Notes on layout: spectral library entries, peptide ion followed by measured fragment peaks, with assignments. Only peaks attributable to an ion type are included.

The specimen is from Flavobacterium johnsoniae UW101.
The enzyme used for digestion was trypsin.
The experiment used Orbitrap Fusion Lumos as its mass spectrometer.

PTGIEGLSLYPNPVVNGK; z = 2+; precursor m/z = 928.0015
169.134,0.11 = int. PV-CO
171.113,0.26 = a2
181.097,0.09 = b2-H2O
197.129,0.14 = int. PV
199.108,0.15 = b2
204.134,0.32 = y2
212.103,0.38 = int. PN
238.119,0.44 = b3-H2O
256.129,0.59 = b3
296.197,0.09 = int. PVV
301.151,0.12 = y3-NH3
309.157,0.09 = int. PNP
318.178,0.46 = y3
341.219,0.57 = a4
369.214,0.26 = b4
408.225,0.29 = int. PNPV
410.242,0.09 = int. NPVV
417.246,0.44 = y4
498.257,0.20 = b5
507.295,0.20 = int. PNPVV
527.286,0.09 = a6
537.268,0.08 = b6-H2O
555.280,0.14 = b6
596.343,0.15 = y6-NH3
613.368,0.72 = y6
640.369,0.28 = a7
668.362,0.24 = b7
727.404,0.14 = y7
737.381,0.14 = b8-H2O
807.439,0.21 = y8-NH3
824.464,1.00 = y8
987.528,0.39 = y9
1031.538,0.16 = b10
1100.606,0.10 = y10
1101.610,0.11 = y10 M+1
1187.640,0.40 = y11
1242.642,0.14 = b12
1357.750,0.10 = y13
1486.791,0.10 = y14
Match probability: 99%

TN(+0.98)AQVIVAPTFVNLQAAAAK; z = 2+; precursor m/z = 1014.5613
187.071,0.12 = int. N(+0.98)A
199.107,0.11 = int. PT
200.139,0.19 = y2-H2O
213.159,0.14 = int. VI
217.082,0.18 = b2
228.134,0.22 = int. QV
270.108,0.25 = b3-H2O
288.119,0.29 = b3
315.131,0.48 = int. N(+0.98)AQ
360.223,0.14 = y4
398.168,0.38 = b4-H2O
414.196,0.15 = int. N(+0.98)AQV
416.178,0.23 = b4
445.245,0.15 = int. PTFV
487.252,0.46 = a5
497.237,0.45 = b5-H2O
515.248,0.37 = b5
559.324,0.16 = y6
600.337,0.26 = a6
610.320,0.37 = b6-H2O
628.330,0.22 = b6
786.446,0.45 = y8
1230.684,1.00 = y12
1301.723,0.87 = y13
1400.788,0.52 = y14
1513.870,0.25 = y15
1514.881,0.27 = y15 M+1
Match probability: 98%